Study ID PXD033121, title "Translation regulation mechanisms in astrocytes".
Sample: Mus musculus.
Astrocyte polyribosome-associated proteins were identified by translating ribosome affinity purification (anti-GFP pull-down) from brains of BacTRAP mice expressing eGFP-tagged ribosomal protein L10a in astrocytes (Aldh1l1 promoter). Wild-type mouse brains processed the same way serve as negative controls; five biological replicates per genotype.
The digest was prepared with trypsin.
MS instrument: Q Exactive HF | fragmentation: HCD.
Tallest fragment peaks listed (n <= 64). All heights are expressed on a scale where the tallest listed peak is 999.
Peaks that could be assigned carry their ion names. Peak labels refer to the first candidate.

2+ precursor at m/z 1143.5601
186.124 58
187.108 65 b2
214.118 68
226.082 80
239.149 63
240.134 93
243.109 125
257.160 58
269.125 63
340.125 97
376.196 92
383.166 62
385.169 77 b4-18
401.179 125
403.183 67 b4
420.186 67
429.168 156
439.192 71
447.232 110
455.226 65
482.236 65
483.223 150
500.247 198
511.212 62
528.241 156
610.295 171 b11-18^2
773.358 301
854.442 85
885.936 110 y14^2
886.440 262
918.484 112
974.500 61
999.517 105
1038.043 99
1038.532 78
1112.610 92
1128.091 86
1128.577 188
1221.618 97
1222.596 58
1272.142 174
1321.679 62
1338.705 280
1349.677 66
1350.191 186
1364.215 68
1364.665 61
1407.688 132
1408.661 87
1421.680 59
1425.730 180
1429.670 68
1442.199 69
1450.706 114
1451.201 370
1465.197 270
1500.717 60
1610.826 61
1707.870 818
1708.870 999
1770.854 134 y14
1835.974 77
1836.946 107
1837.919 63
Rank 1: SVSELPIMHQDWLNGKEFK[+27.9949]
Estimated confidence: unlikely
Alternative assignments: SVSELPIMHQDWLNGK[+27.9949]EFK [unlikely]
Positional isomers that this scan does not fully resolve.